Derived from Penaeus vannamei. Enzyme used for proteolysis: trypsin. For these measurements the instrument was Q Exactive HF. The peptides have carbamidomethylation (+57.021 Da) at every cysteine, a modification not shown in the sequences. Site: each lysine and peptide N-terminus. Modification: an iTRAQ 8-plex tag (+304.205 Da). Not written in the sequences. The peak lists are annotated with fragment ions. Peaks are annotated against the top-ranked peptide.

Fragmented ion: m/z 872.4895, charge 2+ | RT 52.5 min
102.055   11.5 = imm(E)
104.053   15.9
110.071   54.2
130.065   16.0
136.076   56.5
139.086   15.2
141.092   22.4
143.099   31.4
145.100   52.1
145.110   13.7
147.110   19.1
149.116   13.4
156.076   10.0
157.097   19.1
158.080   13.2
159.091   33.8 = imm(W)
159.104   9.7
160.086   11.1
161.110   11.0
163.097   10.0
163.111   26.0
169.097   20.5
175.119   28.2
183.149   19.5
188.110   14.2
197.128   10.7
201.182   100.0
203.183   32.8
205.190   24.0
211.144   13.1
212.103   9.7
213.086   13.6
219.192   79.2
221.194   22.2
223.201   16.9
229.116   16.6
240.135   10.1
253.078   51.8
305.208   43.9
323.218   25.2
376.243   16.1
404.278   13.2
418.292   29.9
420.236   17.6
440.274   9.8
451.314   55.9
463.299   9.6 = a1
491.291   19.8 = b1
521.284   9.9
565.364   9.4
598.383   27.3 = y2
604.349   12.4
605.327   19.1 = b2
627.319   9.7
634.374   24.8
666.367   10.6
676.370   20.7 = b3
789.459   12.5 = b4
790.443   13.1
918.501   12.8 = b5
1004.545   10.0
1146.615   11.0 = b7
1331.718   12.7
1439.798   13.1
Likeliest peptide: WNAIELDKF (70%)